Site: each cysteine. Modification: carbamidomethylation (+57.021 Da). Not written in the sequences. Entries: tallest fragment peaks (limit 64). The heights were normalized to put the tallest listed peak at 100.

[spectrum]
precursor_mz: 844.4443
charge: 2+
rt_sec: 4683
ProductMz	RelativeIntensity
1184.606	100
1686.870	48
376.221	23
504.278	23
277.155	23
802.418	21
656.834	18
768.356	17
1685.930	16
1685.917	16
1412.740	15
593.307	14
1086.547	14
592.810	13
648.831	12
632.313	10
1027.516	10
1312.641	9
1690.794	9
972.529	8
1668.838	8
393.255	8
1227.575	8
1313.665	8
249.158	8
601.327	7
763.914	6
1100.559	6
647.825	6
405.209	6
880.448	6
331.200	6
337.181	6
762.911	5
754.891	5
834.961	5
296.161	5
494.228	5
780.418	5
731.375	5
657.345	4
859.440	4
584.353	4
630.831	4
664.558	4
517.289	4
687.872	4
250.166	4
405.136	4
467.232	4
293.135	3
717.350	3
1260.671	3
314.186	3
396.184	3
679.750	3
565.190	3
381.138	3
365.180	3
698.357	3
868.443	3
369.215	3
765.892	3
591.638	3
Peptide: YIVQPDGLAVDWVGR, 99%
PTMs: none
Elemental formula: C78H118N20O22
Calculated mass: 1686.8730 Da
Precursor mass error: +0.6 ppm
Backbone bonds with an ion: 10 of 14
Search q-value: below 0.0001
Protein: Low-density lipoprotein receptor-related protein 2 (LRP2, F1N6H1)
Protein positions: 4137-4151
Precursor neutral mass: 1686.874 Da
Order not fixed by the main ion series: G7-L8, W12-R15
Assigned peaks: 1184.61 y11 | 376.22 b3 | 504.28 b4 | 277.16 b2 | 802.42 y7 | 656.83 y12^2+ | 593.31 y11^2+ isotope | 592.81 y11^2+ | 632.31 y5 | 1312.64 y12 | 972.53 y9 | 249.16 a2 | 601.33 b5 | 647.83 y12-H2O^2+ | 762.91 y14^2+ | 731.38 y6 | 517.29 y4 | 314.19 y3-NH3 | 698.36 b6-H2O | 868.44 b8-H2O

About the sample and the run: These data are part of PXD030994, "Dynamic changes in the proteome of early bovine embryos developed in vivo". The sample was sourced from Bos taurus. Embryo pools lysed, reduced, alkylated and Trypsin/LysC digested with PreOmics iST kit; one embryo-equivalent (~300 ng) on Aurora C18 nanoLC column, 120 min gradient, timsTOF Pro DDA-PASEF; spectral counting quantification. Experimental condition: strain: Holstein (donor dams); material: pooled embryos; setting: developed in vivo; time: blastocyst. Enzyme used for proteolysis: trypsin. For these measurements the instrument was timsTOF Pro.